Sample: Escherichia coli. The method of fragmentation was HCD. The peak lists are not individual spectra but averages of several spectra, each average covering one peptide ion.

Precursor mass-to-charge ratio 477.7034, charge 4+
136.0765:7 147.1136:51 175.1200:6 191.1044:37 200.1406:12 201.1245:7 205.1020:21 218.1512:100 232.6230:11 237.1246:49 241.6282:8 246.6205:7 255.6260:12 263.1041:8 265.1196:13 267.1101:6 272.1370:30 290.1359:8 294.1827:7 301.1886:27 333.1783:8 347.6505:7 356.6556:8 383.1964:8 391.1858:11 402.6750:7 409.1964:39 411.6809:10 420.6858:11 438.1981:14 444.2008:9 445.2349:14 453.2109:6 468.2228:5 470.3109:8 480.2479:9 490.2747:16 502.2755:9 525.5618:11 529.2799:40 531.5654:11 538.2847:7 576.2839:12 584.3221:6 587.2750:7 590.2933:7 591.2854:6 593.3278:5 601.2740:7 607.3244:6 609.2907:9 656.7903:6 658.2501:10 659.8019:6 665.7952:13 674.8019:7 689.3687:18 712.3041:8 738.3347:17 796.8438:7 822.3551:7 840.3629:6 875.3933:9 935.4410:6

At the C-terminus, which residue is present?
Lysine, written K.

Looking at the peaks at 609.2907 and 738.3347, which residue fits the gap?
The separation is 129.0440, consistent with glutamate (E) at residue mass 129.0426.

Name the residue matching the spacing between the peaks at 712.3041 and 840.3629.
Taking the difference yields 128.0588, in agreement with glutamine (Q), residue mass 128.0586.

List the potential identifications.
RDHTSDQLH(+79.97)EEFDAK (almost certain, 99%)

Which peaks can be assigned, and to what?
147.1136 = y1; 218.1512 = y2; 333.1783 = y3; 480.2479 = y4; 609.2907 = y5; 738.3347 = y6; 272.1370 = b2; 409.1964 = b3; 205.1020 = b3 2+; 255.6260 = b4 2+; 712.3041 = b6; 356.6556 = b6 2+; 840.3629 = b7; 420.6858 = b7 2+; 200.1406 = y2-H2O; 201.1245 = y2-NH3; 591.2854 = y5-H2O; 391.1858 = b3-H2O; 246.6205 = b4-H2O 2+; 290.1359 = b5-H2O 2+; 347.6505 = b6-H2O 2+; 822.3551 = b7-H2O; 411.6809 = b7-H2O 2+; 935.4410 = b8-H2O; 468.2228 = b8-H2O 2+; 453.2109 = prec-H3PO4 4+; 263.1041 = FD internal

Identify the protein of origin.
Lysine--tRNA ligase, heat inducible (lysU, P0A8N5), residues 42 to 56.

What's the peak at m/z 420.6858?
For m/z 420.6858, the assignment is b7 2+: the first 7 residues (RDHTSDQ), charge 2+.

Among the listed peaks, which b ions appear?
b2, b3, b4, b6 and b7.

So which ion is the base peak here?
The peak at m/z 218.1512 comes from y2, that is, the last 2 residues (AK), charge 1+.